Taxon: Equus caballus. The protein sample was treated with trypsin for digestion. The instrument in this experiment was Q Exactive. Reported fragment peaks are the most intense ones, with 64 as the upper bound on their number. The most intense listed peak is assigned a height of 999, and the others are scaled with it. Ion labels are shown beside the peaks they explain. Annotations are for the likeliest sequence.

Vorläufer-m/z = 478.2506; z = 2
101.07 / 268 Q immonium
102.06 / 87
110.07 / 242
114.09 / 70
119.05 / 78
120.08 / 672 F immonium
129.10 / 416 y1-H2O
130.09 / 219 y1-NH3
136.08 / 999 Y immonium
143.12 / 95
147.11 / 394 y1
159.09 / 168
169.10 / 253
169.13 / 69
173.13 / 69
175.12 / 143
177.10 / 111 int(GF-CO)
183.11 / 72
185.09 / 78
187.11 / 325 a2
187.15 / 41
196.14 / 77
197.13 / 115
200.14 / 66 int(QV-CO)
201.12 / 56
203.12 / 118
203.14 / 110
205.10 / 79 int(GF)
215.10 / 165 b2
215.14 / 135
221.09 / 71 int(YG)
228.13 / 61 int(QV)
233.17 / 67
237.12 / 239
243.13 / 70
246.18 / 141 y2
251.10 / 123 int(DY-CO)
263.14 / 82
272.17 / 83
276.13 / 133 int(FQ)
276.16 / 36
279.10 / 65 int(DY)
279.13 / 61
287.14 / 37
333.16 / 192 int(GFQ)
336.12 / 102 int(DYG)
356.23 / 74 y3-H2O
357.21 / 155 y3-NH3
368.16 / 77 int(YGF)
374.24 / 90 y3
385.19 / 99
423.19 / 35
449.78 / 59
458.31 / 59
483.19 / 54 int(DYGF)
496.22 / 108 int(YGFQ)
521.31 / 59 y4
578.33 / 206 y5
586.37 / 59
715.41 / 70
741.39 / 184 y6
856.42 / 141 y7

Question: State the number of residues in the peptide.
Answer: A total of 8 residues.

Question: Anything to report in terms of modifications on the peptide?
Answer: Modifications to report: none.

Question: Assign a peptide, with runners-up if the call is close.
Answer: VDYGFQVK (confidence 0.99)

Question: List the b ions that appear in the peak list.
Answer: b2.